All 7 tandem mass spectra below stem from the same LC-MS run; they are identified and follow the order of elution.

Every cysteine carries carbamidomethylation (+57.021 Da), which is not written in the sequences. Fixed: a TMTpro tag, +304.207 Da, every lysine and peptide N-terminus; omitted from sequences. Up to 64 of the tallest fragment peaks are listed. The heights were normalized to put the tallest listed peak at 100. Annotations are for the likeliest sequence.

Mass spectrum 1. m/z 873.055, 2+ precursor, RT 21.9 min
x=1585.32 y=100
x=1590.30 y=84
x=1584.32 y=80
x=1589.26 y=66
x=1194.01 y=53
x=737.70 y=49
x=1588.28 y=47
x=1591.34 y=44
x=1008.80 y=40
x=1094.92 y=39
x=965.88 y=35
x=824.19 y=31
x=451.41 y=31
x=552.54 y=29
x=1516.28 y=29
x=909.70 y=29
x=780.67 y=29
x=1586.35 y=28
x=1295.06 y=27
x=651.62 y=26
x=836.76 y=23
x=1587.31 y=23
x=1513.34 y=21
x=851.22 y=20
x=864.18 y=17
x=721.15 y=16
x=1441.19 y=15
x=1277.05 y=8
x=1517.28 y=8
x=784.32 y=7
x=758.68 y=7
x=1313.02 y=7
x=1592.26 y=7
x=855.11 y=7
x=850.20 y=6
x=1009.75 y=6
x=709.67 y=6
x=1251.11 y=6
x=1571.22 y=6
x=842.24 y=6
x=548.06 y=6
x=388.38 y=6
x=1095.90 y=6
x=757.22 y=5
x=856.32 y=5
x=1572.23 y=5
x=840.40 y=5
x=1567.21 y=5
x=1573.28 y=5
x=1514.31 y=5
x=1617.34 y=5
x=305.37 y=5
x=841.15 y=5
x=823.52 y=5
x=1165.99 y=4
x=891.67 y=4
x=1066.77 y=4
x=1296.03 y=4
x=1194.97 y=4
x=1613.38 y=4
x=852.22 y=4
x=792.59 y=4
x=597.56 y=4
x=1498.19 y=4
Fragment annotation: 451.41 (y1) | 552.54 (y2) | 651.62 (y3) | 780.67 (y4) | 909.70 (y5) | 1008.80 (y6) | 737.70 (b1) | 836.76 (b2) | 965.88 (b3) | 1094.92 (b4) | 1194.01 (b5) | 597.56 (b5(2+)) | 1295.06 (b6) | 891.67 (y5-18) | 1277.05 (b6-18) | 709.67 (a1) | 1066.77 (a4) | 1165.99 (a5) | 864.18 (p-18(2+)) | 1009.75 (y6 isotope) | 1095.90 (b4 isotope) | 1194.97 (b5 isotope) | 1296.03 (b6 isotope)
Likeliest peptide: KVEEVTK
Conf.: firm
Other candidates: none in contention
Mods: only the fixed ones; Calculated monoisotopic mass: 1744.0916 Da; Bond coverage: 6 of 6; Source protein: Nuclear pore glycoprotein p62 (NUP62, P37198); Residues: 498-504

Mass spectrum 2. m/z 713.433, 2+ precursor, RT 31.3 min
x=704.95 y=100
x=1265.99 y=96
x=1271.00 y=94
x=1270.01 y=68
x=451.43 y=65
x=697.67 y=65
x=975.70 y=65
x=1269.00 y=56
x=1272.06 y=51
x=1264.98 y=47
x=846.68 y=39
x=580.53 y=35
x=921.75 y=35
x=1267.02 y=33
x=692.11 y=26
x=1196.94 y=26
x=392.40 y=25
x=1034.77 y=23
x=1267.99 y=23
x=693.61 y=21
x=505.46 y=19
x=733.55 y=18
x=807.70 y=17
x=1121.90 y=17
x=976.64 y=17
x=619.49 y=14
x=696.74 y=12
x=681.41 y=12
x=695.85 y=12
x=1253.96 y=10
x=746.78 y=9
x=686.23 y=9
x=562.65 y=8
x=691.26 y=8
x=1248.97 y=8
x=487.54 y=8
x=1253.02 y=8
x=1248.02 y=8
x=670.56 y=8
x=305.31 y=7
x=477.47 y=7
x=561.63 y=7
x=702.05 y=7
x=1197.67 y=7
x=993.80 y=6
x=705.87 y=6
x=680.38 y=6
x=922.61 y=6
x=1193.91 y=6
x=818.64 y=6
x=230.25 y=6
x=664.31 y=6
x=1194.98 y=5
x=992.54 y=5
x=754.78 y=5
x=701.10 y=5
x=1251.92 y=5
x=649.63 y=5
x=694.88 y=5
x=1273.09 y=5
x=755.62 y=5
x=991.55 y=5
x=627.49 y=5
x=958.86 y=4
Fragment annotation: 451.43 (y1) | 580.53 (y2) | 693.61 (y3) | 807.70 (y4) | 921.75 (y5) | 1034.77 (y6) | 392.40 (b1) | 505.46 (b2) | 619.49 (b3) | 733.55 (b4) | 846.68 (b5) | 975.70 (b6) | 487.54 (b2-18) | 477.47 (a2) | 818.64 (a5) | 922.61 (y5 isotope) | 976.64 (b6 isotope)
Likeliest peptide: SINNLEK
Conf.: firm
Other candidates: none in contention
Mods: only the fixed ones; Calculated monoisotopic mass: 1424.8484 Da; Bond coverage: 6 of 6; Source protein: SWI/SNF-related matrix-associated actin-dependent regulator of chromatin subfamily A containing DEAD/H box 1 (SMARCAD1, Q9H4L7); Residues: 761-767

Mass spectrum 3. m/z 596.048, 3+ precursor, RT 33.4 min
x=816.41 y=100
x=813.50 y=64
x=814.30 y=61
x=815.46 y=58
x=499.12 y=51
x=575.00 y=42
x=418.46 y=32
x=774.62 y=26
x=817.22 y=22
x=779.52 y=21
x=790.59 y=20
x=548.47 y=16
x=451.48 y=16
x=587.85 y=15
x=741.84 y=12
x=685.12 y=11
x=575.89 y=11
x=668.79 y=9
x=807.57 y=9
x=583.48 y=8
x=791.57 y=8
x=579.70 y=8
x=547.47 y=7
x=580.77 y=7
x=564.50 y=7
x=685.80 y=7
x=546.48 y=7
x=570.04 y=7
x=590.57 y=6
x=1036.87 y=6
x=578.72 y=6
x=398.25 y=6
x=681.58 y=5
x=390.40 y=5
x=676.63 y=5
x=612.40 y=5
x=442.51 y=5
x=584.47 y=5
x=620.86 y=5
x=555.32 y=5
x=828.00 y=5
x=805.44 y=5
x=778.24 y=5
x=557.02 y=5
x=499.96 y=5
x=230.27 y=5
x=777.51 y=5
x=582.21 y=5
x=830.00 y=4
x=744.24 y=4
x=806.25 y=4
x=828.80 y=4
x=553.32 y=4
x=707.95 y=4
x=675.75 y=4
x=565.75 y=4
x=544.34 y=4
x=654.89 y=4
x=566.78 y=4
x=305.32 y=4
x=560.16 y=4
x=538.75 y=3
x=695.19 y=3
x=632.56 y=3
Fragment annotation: 451.48 (y1) | 499.12 (y3(2+)) | 685.12 (y6(2+)) | 418.46 (b1) | 547.47 (b2) | 790.59 (b4) | 668.79 (b6(2+)) | 390.40 (a1) | 791.57 (b4 isotope)
Likeliest peptide: LEQDIKK
Conf.: good
Other candidates: ELENKLK (speculative)
Mods: only the fixed ones; Calculated monoisotopic mass: 1785.1182 Da; Bond coverage: 4 of 6; Source protein: Macoilin (MACO1, Q8N5G2); Residues: 386-392

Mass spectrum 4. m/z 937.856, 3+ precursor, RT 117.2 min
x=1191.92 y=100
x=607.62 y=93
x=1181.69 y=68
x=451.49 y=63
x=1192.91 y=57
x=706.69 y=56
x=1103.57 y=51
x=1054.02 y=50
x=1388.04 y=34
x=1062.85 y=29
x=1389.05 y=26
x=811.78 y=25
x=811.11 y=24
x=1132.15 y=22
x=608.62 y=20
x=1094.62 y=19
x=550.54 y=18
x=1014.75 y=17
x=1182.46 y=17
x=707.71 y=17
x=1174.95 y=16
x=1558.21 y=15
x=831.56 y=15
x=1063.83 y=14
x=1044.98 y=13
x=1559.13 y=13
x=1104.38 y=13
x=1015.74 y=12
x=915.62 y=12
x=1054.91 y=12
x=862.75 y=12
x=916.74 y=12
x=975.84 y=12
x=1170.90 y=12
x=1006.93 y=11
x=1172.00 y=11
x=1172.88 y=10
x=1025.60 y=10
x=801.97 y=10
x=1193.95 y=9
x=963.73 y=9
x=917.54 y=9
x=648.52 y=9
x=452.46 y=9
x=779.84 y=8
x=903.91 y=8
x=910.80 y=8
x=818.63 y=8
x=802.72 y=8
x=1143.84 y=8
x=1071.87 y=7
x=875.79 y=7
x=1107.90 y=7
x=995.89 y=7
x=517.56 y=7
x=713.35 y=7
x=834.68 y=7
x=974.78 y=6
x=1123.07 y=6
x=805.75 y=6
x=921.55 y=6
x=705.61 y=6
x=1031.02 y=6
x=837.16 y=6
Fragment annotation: 451.49 (y1) | 550.54 (y2) | 607.62 (y3) | 706.69 (y4) | 805.75 (y5) | 862.75 (y6) | 1006.93 (y8) | 1107.90 (y9) | 713.35 (y12(2+)) | 811.11 (y14(2+)) | 875.79 (y15(2+)) | 517.56 (b2) | 648.52 (b3) | 705.61 (b4) | 834.68 (b5) | 963.73 (b6) | 1062.85 (b7) | 1191.92 (b8) | 1388.04 (b10) | 1558.21 (b12) | 779.84 (b12(2+)) | 903.91 (b14(2+)) | 975.84 (b16(2+)) | 1054.02 (b18(2+)) | 1103.57 (b19(2+)) | 1123.07 (b20-18(2+)) | 1044.98 (b18-18(2+) or b7-18) | 452.46 (y1 isotope) | 608.62 (y3 isotope) | 707.71 (y4 isotope) | 1063.83 (b7 isotope) | 1192.91 (b8 isotope) | 1389.05 (b10 isotope) | 1559.13 (b12 isotope)
Likeliest peptide: VIMGEEVEPVGLM[Oxidation]TGSGVVGVK
Conf.: firm
Other candidates: none in contention
Mods: oxidation on M13; Calculated monoisotopic mass: 2810.5419 Da; Bond coverage: 17 of 21; Source protein: Multifunctional protein CAD (CAD, P27708); Residues: 1241-1262

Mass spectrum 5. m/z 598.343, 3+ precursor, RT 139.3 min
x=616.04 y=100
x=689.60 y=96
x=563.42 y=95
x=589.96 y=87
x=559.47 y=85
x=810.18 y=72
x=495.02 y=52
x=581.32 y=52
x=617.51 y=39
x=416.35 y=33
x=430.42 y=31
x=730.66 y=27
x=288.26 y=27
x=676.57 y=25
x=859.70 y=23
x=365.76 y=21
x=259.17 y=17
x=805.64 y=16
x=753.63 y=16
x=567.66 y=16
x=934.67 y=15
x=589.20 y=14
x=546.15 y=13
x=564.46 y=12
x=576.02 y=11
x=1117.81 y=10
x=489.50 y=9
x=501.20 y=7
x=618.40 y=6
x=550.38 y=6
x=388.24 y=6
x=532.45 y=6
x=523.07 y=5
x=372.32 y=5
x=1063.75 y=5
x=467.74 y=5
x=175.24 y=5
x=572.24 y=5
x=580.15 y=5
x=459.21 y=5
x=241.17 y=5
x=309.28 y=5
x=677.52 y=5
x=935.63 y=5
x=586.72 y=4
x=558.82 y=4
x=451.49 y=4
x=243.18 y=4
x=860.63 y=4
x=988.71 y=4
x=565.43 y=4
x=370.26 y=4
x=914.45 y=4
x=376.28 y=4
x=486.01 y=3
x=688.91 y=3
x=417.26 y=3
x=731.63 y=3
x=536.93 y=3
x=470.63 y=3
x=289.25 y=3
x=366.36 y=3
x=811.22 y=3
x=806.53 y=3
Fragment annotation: 175.24 (y1) | 288.26 (y2) | 416.35 (y3) | 563.42 (y4) | 676.57 (y5) | 805.64 (y6) | 934.67 (y7) | 1063.75 (y8) | 532.45 (y8(2+)) | 589.20 (y9(2+)) | 376.28 (b1) | 489.50 (b2) | 617.51 (b3) | 730.66 (b4) | 859.70 (b5) | 430.42 (b5(2+)) | 988.71 (b6) | 495.02 (b6(2+)) | 1117.81 (b7) | 559.47 (b7(2+)) | 616.04 (b8(2+)) | 689.60 (b9(2+)) | 753.63 (b10(2+)) | 810.18 (b11(2+)) | 486.01 (b6-18(2+)) | 417.26 (y3 isotope) | 564.46 (y4 isotope) | 618.40 (b3 isotope) | 677.52 (y5 isotope) | 731.63 (b4 isotope) | 806.53 (y6 isotope) | 860.63 (b5 isotope) | 935.63 (y7 isotope)
Likeliest peptide: ALQLEEELFQLR
Conf.: firm
Other candidates: none in contention
Mods: only the fixed ones; Calculated monoisotopic mass: 1792.0055 Da; Bond coverage: 11 of 11; Source protein: Coiled-coil domain-containing protein 88B (CCDC88B, A6NC98); Residues: 945-956

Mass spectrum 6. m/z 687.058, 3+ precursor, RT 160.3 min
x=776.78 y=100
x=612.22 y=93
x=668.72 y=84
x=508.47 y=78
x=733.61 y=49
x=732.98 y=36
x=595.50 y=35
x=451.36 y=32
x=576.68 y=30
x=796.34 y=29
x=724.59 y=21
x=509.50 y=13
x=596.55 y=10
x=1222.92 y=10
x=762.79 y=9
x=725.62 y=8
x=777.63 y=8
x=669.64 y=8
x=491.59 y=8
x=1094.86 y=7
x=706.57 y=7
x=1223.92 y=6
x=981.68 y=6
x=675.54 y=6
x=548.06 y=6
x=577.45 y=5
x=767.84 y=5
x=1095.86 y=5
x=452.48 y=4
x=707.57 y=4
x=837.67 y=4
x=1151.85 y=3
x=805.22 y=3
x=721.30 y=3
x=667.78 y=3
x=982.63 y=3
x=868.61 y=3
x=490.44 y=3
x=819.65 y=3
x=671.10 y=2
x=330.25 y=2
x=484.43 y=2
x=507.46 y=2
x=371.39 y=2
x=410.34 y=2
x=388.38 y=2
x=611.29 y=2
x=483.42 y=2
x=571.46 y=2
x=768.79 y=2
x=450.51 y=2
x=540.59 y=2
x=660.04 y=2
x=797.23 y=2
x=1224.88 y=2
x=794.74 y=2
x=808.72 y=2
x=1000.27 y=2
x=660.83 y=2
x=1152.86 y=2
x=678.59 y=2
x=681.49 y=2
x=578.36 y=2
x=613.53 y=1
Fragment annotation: 451.36 (y1) | 508.47 (y2) | 595.50 (y3) | 724.59 (y4) | 837.67 (y5) | 483.42 (y7(2+)) | 868.61 (b5) | 981.68 (b6) | 1094.86 (b7) | 548.06 (b7(2+)) | 1151.85 (b8) | 576.68 (b8(2+)) | 1222.92 (b9) | 612.22 (b9(2+)) | 668.72 (b10(2+)) | 732.98 (b11(2+)) | 776.78 (b12(2+)) | 805.22 (b13(2+)) | 490.44 (y2-18) | 706.57 (y4-18) | 819.65 (y5-18) | 796.34 (b13-18(2+)) | 452.48 (y1 isotope) | 509.50 (y2 isotope) | 725.62 (y4 isotope) | 982.63 (b6 isotope) | 1095.86 (b7 isotope) | 1152.86 (b8 isotope) | 1223.92 (b9 isotope)
Likeliest peptide: DGLDYILGALESGK
Conf.: firm
Other candidates: none in contention
Mods: only the fixed ones; Calculated monoisotopic mass: 2058.1494 Da; Bond coverage: 9 of 13; Source protein: Nucleolar MIF4G domain-containing protein 1 (NOM1, Q5C9Z4); Residues: 214-227

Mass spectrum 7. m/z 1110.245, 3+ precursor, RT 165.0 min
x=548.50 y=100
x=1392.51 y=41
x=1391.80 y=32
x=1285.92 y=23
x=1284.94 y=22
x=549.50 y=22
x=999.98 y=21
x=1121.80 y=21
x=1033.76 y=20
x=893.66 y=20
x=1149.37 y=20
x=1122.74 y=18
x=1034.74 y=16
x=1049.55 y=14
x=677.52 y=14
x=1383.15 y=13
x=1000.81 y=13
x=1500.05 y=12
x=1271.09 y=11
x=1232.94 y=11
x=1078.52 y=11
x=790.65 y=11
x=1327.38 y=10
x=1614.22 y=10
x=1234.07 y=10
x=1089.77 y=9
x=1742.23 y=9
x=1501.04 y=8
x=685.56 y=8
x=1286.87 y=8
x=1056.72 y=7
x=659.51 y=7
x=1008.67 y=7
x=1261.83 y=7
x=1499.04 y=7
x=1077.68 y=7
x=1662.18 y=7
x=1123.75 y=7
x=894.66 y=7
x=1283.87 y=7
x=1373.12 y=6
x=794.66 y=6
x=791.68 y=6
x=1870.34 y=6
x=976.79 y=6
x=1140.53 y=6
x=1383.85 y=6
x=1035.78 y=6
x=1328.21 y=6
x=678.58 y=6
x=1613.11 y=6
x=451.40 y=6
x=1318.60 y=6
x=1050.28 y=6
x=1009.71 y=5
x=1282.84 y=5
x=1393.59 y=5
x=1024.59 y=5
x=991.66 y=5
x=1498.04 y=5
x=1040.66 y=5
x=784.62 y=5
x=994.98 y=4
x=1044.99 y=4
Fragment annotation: 451.40 (y1) | 548.50 (y2) | 677.52 (y3) | 790.65 (y4) | 976.79 (y6) | 1033.76 (y7) | 1232.94 (y10) | 794.66 (b4) | 893.66 (b5) | 1008.67 (b6) | 1121.80 (b7) | 1284.94 (b8) | 1500.05 (b10) | 1613.11 (b11) | 999.98 (b14(2+)) | 1077.68 (b16(2+)) | 659.51 (y3-18) | 549.50 (y2 isotope) | 678.58 (y3 isotope) | 791.68 (y4 isotope) | 894.66 (b5 isotope) | 1009.71 (b6 isotope) | 1034.74 (y7 isotope) | 1122.74 (b7 isotope) | 1234.07 (y10 isotope) | 1501.04 (b10 isotope)
Likeliest peptide: CESLVDIYSQLQQEVGAAGGELEPK
Conf.: firm
Other candidates: none in contention
Mods: only the fixed ones; Calculated monoisotopic mass: 3327.7154 Da; Bond coverage: 16 of 24; Source protein: Signal transducer and activator of transcription 6 (STAT6, P42226); Residues: 228-252

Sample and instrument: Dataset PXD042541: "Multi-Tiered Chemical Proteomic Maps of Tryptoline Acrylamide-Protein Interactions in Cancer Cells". The biological source of the sample is Homo sapiens. The sample: strain: Ramos; material: cells. Proteins were digested with trypsin. Method used for fragmentation: CID. Fragment m/z values are accurate only to about 0.5.